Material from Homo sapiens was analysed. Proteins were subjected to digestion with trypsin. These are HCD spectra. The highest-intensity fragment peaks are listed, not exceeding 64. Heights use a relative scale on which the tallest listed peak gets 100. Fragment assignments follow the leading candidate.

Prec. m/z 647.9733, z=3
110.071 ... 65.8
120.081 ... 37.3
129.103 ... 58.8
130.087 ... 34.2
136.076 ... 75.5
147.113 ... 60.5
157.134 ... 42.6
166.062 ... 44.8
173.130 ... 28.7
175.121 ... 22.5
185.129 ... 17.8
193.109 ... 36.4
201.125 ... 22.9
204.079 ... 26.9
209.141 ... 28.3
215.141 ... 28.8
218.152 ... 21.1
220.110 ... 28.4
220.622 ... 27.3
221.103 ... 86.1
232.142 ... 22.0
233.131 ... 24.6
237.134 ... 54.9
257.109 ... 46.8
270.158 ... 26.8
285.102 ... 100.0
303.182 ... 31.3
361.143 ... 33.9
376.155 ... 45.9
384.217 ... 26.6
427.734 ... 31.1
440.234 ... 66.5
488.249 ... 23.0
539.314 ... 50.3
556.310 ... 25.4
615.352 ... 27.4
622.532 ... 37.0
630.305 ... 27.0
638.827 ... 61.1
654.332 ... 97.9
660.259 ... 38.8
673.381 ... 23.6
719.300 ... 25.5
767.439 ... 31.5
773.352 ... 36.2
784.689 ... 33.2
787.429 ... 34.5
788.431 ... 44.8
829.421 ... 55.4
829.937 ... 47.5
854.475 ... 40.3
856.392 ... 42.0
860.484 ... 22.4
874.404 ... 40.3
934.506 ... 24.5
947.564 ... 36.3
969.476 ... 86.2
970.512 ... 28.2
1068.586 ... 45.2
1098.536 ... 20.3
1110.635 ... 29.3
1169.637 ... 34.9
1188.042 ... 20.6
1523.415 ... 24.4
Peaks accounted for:
175.121,y1
232.142,y2
303.182,y3
440.234,y4
220.622,y4++
539.314,y5
270.158,y5++
654.332,y6
384.217,y7++
427.734,y8++
969.476,y9
829.421,y15++
285.102,b2
660.259,b5
257.109,a2
376.155,internal PYD
110.071,immonium H
136.076,immonium Y
Peptide call: M(ox)HPYDLTVDSLDVHAGR
Certainty: firm, 99%
Alternatives: none in contention
PTMs: oxidation on M1
Elemental formula: C83H128N24O28S
Theoretical neutral mass: 1940.9051 Da
Matched intensity: 36%
Bond coverage: 11 of 16
Protein: AMP deaminase 1 (AMPD1, P23109)
Location: 350-366
Organism: Homo sapiens
Neutral mass: 1940.898 Da
Order not shown by the fragments: M1-H2, P3-D5, L6-V8